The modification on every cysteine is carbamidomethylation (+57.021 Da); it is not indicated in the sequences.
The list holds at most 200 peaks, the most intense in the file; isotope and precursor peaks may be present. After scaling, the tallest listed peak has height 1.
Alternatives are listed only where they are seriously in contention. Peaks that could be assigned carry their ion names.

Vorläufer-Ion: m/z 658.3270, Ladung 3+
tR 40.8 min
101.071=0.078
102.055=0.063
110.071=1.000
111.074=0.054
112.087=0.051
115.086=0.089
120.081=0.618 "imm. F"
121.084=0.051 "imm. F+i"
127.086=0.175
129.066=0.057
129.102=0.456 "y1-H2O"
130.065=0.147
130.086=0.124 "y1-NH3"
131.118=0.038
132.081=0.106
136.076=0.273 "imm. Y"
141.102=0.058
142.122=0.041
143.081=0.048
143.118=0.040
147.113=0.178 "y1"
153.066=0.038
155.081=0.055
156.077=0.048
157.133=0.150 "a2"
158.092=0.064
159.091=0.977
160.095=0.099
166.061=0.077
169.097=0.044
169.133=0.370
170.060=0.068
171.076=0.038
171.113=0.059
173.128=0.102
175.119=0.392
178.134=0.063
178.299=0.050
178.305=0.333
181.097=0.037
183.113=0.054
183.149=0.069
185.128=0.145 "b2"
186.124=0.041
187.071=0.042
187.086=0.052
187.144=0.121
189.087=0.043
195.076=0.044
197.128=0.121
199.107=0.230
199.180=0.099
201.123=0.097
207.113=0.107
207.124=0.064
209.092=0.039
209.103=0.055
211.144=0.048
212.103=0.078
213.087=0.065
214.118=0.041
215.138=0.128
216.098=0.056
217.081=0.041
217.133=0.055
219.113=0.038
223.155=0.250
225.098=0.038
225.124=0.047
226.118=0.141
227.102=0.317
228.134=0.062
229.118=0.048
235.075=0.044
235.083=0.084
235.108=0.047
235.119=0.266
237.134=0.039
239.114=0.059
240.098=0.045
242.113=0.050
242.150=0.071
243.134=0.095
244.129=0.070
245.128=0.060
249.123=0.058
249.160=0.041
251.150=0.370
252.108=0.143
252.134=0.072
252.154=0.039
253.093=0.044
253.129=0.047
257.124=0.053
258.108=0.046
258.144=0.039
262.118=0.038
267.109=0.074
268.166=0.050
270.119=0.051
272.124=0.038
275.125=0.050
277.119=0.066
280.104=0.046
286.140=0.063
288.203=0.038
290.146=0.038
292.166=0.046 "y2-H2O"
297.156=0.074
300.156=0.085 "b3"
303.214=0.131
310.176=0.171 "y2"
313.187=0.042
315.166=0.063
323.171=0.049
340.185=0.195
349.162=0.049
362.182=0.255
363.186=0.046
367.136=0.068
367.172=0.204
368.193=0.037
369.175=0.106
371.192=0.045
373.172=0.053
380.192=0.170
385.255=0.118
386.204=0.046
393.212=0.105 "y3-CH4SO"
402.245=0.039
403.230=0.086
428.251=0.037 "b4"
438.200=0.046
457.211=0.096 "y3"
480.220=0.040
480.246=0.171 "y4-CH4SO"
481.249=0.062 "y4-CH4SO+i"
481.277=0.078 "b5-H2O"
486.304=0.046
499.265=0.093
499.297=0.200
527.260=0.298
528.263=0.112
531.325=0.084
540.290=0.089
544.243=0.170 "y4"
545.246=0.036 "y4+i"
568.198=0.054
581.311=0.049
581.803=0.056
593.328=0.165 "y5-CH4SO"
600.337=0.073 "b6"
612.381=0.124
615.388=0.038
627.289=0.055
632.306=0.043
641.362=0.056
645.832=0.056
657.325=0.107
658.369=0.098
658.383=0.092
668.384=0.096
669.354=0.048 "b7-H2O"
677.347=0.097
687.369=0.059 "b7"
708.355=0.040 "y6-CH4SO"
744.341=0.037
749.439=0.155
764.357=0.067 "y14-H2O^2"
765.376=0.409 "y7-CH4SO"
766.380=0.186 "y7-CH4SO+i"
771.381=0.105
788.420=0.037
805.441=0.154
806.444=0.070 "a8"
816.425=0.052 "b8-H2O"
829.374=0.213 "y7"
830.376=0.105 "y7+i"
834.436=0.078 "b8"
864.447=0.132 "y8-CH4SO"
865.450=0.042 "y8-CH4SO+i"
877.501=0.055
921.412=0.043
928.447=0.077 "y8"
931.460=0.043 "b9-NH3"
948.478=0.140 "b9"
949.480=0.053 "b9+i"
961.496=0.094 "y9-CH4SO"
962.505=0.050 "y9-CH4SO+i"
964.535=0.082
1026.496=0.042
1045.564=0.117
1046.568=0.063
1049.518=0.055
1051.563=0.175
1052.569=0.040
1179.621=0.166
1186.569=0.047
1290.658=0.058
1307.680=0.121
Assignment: LADKATSFNPVGDISM(+15.99)YK (confident)
Formula: C87H137N21O29S
Intensity explained: 25%
Bond coverage: 13 of 17
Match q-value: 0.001
Stretches of unproven order: L1-A2, A5-T6, G12-I14

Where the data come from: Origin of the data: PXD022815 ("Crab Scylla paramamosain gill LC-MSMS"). Source organism: Scylla paramamosain. Cleavage enzyme: trypsin. Data were collected with HCD fragmentation on Orbitrap Fusion Lumos.